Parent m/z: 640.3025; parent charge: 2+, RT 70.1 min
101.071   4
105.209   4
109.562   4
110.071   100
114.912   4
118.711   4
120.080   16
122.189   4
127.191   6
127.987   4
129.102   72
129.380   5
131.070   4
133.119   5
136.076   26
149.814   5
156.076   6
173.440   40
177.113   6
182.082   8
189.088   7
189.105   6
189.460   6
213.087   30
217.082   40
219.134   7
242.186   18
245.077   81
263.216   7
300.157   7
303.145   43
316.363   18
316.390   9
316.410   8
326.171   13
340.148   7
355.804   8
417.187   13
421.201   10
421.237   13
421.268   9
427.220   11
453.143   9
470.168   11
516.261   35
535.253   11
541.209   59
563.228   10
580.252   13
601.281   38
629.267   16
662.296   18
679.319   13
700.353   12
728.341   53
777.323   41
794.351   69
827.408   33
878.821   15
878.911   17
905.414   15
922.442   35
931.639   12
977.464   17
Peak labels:
* 110.071 = H immonium
* 245.077 = b2
* 794.351 = y6
* 303.145 = y2
* 777.323 = y6-NH3
* 217.082 = a2
* 601.281 = b5
* 922.442 = y7
* 136.076 = Y immonium
* 242.186 = int. LK
* 662.296 = y5-NH3
* 977.464 = b8
* 120.080 = F immonium
* 905.414 = y7-NH3
* 417.187 = y3
* 580.252 = y4
* 679.319 = y5
* 700.353 = b6
* 563.228 = y4-NH3
* 340.148 = b3-H2O
Peptide candidates:
1. DELKDVYNHF, 99%
Chemical formula: C58H82N14O19; Explained intensity: 50%; Backbone bonds with an ion: 7 of 9; From protein: Transcription elongation factor SPT6 (SUPT6H, Q7KZ85); Protein positions: 458-467; Taxon: Homo sapiens; Neutral mass: 1278.590 Da; Stretches of unproven order: D1-E2, H9-F10

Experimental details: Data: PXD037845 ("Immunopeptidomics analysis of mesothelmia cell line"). Sample source (organism): Homo sapiens. Protease treatment was omitted before the peptides were measured. Spectrometer: Orbitrap Fusion.